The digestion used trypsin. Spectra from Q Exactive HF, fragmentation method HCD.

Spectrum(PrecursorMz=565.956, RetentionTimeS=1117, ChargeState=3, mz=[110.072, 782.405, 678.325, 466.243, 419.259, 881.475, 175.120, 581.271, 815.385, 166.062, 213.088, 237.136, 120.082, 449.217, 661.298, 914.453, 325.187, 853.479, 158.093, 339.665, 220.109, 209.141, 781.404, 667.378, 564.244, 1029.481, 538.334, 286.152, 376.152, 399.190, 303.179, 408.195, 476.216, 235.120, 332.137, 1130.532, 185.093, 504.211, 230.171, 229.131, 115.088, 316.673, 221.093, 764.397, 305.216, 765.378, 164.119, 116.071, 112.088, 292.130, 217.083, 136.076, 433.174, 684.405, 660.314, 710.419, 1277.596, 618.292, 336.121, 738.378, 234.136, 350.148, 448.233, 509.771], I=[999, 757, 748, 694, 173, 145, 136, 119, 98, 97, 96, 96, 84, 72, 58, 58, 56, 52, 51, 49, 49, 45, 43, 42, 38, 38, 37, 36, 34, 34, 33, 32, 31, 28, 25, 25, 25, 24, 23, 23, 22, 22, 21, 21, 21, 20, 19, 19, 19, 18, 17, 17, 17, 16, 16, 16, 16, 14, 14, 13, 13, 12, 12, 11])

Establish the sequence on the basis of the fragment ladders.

At charge 3+, a precursor m/z of 565.956 gives a neutral mass of 1694.846 Da.

y fragments, read from the C-terminus, starting with one water and one proton (19.018):
y1 175.120: +156.102 = R
y ion 303.179: +128.059 = a gap that may be Q, or A + G (this step gives no order)
y ion 466.243: +163.064 = Y
y ion 581.271: +115.028 = D
y ion 678.325: +97.054 = P
y ion 815.385: +137.060 = H
y ion 914.453: +99.068 = V
y ion 1029.481: +115.028 = D
y ion 1130.532: +101.051 = T
y ion 1277.596: +147.064 = F
The whole peptide (MH+) lies 418.26 above the last y ion, matching N with the terminal +304.21

The b ladder begins at 1.007 (a proton) and is read from the N-terminus:
b1 419.259: +418.252 = N with the terminal +304.21
b3 667.378: +248.119 = a gap that may be F + T (this step gives no order)
b4 782.405: +115.027 = D
b5 881.475: +99.070 = V

Sequence with mass gaps: (tmtpro)-NFTDVHPDY[128.059]R.

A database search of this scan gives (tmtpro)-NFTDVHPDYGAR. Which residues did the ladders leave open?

GA accounts for the 128.059 gap (calc. 128.059).
Calculated mass 1694.834 Da; observed 1694.846 Da.

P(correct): 99%
Peak identities: y(1) 175.12, y(3) 303.18, y(4) 466.24, y(5) 581.27, y(6) 678.33, y(6)²⁺ 339.67, y(7) 815.39, y(7)²⁺ 408.20, y(8) 914.45, y(9) 1029.48, y(10) 1130.53, y(11) 1277.60, b(1) 419.26, b(3) 667.38, b(4) 782.41, b(5) 881.48, b(6)²⁺ 509.77, y(1)-NH3 158.09, y(2)-NH3 229.13, y(3)-NH3 286.15, y(4)-H2O 448.23, y(4)-NH3 449.22, y(5)-NH3 564.24, y(6)-H2O 660.31, y(6)-NH3 661.30, y(7)-H2O²⁺ 399.19, b(4)-H2O 764.40, b(4)-NH3 765.38, a(2) 538.33, a(5) 853.48, internal PD-CO 185.09, internal VH-CO 209.14, internal PD 213.09, internal TD 217.08, internal YG 221.09, internal HP 235.12, internal VH 237.14, internal YGA 292.13, internal DYG 336.12, internal HPD 350.15, internal PDY 376.15, internal PDYG 433.17, internal PDYGA 504.21, imm H 110.07, imm R-NH3 112.09, imm F 120.08, imm Y 136.08, intact tag 305.22